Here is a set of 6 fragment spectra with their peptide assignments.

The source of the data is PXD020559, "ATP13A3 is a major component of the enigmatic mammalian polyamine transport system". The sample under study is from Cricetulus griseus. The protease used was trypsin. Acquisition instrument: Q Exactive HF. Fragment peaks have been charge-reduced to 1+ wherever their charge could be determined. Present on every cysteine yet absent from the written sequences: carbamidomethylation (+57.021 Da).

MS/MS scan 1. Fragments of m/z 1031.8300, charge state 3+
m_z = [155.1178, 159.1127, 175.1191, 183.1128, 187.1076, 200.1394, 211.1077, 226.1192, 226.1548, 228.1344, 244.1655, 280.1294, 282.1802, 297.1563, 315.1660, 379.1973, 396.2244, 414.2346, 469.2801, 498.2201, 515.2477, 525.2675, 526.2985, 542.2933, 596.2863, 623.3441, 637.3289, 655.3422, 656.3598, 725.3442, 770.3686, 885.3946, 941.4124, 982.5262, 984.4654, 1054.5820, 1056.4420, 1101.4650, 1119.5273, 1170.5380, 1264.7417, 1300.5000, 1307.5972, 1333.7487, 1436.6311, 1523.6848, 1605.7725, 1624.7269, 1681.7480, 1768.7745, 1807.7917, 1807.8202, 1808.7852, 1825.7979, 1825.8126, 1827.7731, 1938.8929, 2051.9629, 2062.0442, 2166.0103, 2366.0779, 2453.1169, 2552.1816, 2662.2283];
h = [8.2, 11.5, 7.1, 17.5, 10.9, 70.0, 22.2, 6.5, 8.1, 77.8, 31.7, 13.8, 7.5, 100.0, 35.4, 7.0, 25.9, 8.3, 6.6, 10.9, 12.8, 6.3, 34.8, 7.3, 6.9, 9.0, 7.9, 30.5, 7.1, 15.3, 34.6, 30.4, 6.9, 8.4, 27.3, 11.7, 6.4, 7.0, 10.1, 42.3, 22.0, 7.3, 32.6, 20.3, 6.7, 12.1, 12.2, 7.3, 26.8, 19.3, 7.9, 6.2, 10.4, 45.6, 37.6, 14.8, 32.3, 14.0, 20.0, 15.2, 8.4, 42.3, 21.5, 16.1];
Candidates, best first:
* NLSVQVSEANLIGSGTSEHWVDDEGPQPK (confident)
Molecular formula: C132H205N37O49; Precursor error: -0.2 ppm
Explained peaks: b3-H2O = 297.16, b2 = 228.13, a2 = 200.14, y17 = 1825.80, y23 = 2453.12, y10 = 1170.54, b3 = 315.17, y5 = 526.30, y7 = 770.37, y11 = 1307.60, y18 = 1938.89, y2 = 244.17, y6 = 655.34, y8 = 885.39, y9 = 984.47, y15 = 1681.75, b4-H2O = 396.22, b2-NH3 = 211.11, y24 = 2552.18, y16 = 1768.77, y25-H2O = 2662.23, y20 = 2166.01, y19 = 2051.96, y13 = 1523.68, internal SV-CO = 159.11, internal SV = 187.11, y17-NH3 = 1808.79, b6-H2O = 623.34, y22 = 2366.08, b4 = 414.23, y2-H2O = 226.15, y17-H2O = 1807.79, y6-H2O = 637.33, b5 = 542.29, y14 = 1624.73, y12 = 1436.63, y4 = 469.28, internal PQ = 226.12, b5-NH3 = 525.27

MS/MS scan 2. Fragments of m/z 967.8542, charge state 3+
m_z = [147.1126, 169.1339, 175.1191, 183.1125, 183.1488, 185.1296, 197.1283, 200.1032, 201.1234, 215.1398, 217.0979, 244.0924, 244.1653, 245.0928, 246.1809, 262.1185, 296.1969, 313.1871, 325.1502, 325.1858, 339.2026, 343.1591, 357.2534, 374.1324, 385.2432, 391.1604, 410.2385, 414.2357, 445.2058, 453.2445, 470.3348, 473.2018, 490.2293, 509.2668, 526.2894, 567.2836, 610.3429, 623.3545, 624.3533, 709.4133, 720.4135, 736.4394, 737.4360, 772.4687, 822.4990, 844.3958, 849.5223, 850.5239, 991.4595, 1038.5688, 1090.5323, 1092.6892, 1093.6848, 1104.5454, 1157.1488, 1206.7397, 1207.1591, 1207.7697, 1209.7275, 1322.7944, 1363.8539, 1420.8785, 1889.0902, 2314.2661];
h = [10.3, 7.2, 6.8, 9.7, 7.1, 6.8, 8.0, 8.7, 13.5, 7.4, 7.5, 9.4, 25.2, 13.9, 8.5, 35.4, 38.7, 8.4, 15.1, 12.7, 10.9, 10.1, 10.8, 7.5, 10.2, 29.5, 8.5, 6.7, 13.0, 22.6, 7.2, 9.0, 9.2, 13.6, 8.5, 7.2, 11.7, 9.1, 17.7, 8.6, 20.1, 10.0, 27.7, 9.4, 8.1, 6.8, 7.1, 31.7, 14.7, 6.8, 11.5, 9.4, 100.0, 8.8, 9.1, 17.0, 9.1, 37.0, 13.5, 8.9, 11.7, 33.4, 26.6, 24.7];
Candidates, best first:
* FNEVVFNYPTRPDIPVLQGLNLEVK (fairly confident)
Molecular formula: C135H209N33O38; Precursor error: -1.0 ppm
Explained peaks: b2 = 262.12, b3 = 391.16, y17 = 1889.09, b2-NH3 = 245.09, y11 = 1209.73, y1 = 147.11, b4 = 490.23, y20²⁺ = 1157.15, b4-NH3 = 473.20, y12 = 1322.79, y2 = 246.18, b3-NH3 = 374.13

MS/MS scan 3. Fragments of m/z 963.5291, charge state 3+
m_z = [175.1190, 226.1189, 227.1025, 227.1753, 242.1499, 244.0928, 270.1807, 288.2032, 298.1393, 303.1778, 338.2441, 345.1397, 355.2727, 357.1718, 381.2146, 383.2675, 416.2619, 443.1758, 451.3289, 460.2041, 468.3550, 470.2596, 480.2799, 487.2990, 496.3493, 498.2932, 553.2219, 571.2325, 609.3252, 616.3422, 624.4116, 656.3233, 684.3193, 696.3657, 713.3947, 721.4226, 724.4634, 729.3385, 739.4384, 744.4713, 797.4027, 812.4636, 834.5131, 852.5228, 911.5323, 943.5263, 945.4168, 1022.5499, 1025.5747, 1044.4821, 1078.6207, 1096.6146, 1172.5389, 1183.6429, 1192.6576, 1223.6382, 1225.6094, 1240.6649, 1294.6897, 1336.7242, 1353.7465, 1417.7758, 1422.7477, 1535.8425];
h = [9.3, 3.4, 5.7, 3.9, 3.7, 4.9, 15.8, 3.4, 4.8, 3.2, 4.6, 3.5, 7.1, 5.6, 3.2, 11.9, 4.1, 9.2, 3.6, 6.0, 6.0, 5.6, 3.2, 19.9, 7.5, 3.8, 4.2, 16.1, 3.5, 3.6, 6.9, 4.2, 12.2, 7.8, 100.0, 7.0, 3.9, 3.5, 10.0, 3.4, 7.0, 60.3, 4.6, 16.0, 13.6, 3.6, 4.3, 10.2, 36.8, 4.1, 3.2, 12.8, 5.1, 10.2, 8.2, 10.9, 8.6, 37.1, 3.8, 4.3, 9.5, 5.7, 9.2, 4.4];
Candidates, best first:
* LGVLLQDLPETDQLLGSANVVPEALQR (confident)
Molecular formula: C127H214N34O42; Precursor error: -0.0 ppm; Protein: [F-actin]-monooxygenase MICAL1 (Mical1, A0A9J7JDS3)
Explained peaks: y6 = 713.39, y7 = 812.46, y12 = 1240.66, y9 = 1025.57, y4 = 487.30, internal PETDQ = 571.23, b8 = 852.52, b3 = 270.18, y8 = 911.53, y10 = 1096.61, internal PETDQL = 684.32, b4 = 383.27, y12-NH3 = 1223.64, y11 = 1183.64, b7 = 739.44, y13 = 1353.75, y1 = 175.12, internal PETD = 443.18, b13 = 1422.75, y6-NH3 = 696.37, b5 = 496.35, a4 = 355.27, b7-H2O = 721.42, b6 = 624.41, a5 = 468.36, internal PE = 227.10, internal LLQD = 470.26, internal QD = 244.09, internal PEA = 298.14, b8-H2O = 834.51, b14 = 1535.84, y13-NH3 = 1336.72, y3 = 416.26, internal LL = 227.18, b12 = 1294.69, internal LQ = 242.15, y5 = 616.34, internal TDQ = 345.14, y2 = 303.18, b10 = 1078.62

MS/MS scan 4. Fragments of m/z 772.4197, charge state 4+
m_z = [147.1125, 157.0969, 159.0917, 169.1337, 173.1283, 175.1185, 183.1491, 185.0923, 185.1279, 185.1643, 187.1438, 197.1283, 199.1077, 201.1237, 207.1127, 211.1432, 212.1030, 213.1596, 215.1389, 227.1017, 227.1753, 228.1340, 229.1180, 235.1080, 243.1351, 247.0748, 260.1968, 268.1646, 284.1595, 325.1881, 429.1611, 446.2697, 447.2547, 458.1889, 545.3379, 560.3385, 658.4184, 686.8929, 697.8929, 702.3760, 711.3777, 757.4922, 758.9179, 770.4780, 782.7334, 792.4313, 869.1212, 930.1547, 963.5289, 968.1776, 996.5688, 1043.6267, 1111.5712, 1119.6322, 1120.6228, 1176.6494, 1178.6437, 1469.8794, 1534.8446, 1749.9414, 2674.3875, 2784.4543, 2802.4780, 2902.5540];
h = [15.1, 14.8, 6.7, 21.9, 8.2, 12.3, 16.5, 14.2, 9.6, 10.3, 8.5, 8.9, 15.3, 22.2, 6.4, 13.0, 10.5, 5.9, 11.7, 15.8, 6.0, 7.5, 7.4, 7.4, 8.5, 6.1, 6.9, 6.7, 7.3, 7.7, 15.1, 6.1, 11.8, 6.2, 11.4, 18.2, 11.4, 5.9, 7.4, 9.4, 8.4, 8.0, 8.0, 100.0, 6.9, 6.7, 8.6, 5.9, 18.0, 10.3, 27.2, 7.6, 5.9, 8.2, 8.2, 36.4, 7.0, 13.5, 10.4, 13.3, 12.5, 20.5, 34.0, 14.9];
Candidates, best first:
* IAIEHLDKISDSVLVDINDPEPLIQTAK (fairly confident)
Molecular formula: C137H228N34O46; Precursor error: -1.6 ppm; Protein: T-complex protein 1 subunit epsilon (Cct5, G3H7K5)
Explained peaks: y7 = 770.48, y9 = 996.57, y2-NH3 = 201.12, y5 = 560.34, y1 = 147.11, y26 = 2902.55, y4 = 447.25, b14 = 1534.84, y26³⁺ = 968.18, b2 = 185.13, b13-H2O²⁺ = 702.38, b13²⁺ = 711.38, b10 = 1120.62, b14-H2O²⁺ = 758.92, b7 = 792.43, internal DIND = 458.19

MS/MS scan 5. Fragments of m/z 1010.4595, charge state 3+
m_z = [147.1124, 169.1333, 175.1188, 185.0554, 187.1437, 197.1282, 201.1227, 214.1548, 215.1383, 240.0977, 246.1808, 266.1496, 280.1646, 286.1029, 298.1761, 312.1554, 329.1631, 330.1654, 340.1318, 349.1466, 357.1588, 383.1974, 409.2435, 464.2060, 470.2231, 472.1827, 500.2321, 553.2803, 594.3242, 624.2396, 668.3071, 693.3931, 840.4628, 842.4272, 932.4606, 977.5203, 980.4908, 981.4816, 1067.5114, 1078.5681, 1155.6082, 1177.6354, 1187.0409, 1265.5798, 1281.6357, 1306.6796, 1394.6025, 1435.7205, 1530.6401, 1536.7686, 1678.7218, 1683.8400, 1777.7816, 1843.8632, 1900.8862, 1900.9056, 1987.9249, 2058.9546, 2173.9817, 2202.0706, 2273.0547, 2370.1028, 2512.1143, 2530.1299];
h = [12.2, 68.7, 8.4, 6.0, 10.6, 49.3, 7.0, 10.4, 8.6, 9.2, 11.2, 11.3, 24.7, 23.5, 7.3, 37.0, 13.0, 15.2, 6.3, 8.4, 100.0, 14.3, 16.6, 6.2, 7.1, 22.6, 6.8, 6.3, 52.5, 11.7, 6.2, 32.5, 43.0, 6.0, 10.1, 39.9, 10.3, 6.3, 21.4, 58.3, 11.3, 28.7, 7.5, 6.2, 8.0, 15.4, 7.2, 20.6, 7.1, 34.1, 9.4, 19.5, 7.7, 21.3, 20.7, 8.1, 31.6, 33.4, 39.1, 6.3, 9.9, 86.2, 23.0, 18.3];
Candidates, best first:
* DSTPVCPVDASGCFTEEVTHFVGQYVK (confident)
Molecular formula: C132H197N33O45S2; Precursor error: -0.5 ppm; Protein: Isoleucine--tRNA ligase, cytoplasmic (Iars1, G3HP24)
Explained peaks: internal PVC = 357.16, y21 = 2370.10, internal PV-CO = 169.13, y9 = 1078.57, y5 = 594.32, internal PV = 197.13, y7 = 840.46, y8 = 977.52, y19 = 2173.98, internal PVD = 312.16, y13 = 1536.77, y18 = 2058.95, y6 = 693.39, y17 = 1987.92, y10 = 1177.64, internal TPV-H2O = 280.16, b3-H2O = 286.10, y22-H2O = 2512.11, internal CPVD = 472.18, y15 = 1843.86, y16 = 1900.89, y12 = 1435.72, y14 = 1683.84, y22 = 2530.13, y3 = 409.24, y11 = 1306.68, internal EVT = 330.17, y1 = 147.11, y2 = 246.18, y20 = 2273.05, internal TPV = 298.18, internal PVDAS = 470.22, internal VT = 201.12, b5 = 500.23, internal PVCPV = 553.28, y22²⁺ = 1265.58, internal PVCPVD = 668.31, y14²⁺ = 842.43, b2-H2O = 185.06

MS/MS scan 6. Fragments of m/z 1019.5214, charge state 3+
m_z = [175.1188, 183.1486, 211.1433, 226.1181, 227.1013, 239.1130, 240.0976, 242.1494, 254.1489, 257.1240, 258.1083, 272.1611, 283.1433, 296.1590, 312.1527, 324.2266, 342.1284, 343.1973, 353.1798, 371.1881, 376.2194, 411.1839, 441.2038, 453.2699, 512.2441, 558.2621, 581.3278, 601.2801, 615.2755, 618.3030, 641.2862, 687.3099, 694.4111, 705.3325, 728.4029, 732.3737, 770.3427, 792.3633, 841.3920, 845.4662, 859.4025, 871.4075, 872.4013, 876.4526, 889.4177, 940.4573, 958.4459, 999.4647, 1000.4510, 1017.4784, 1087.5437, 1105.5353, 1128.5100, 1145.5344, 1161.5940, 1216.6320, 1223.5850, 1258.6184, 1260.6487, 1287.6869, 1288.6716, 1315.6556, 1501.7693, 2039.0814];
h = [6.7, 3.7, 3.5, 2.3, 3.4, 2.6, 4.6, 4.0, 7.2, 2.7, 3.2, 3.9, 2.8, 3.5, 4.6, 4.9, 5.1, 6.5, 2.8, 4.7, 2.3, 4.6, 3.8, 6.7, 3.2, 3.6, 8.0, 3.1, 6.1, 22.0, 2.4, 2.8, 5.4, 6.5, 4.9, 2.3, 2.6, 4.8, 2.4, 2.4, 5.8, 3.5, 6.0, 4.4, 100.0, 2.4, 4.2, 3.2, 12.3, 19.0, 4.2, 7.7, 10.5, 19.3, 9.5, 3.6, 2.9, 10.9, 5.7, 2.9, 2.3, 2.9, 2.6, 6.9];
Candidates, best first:
* ASLAVECGAVFPLLEQLLQQPSSPSCVR (fairly confident)
Molecular formula: C133H218N36O42S2; Precursor error: -1.5 ppm; Protein: Importin-13 (Ipo13, G3HFG0)
Explained peaks: y8 = 889.42, y5 = 618.30, y10 = 1145.53, y9 = 1017.48, y9-NH3 = 1000.45, y11 = 1258.62, y10-NH3 = 1128.51, internal PLLEQ = 581.33, b11 = 1105.54, b3-H2O = 254.15, y1 = 175.12, internal PLLE = 453.27, b4 = 343.20, y6 = 705.33, b9 = 859.40, internal PLLEQL = 694.41, internal PLL = 324.23, y7 = 792.36, internal EQ-H2O = 240.10, internal QL = 242.15, b3 = 272.16, internal PL-CO = 183.15, y8-H2O = 871.41, internal PL = 211.14, internal EQ = 258.11, y9-H2O = 999.46, y5-NH3 = 601.28, internal QQ = 257.12, b8-H2O = 770.34, b10-H2O = 940.46, b9-H2O = 841.39, internal QP = 226.12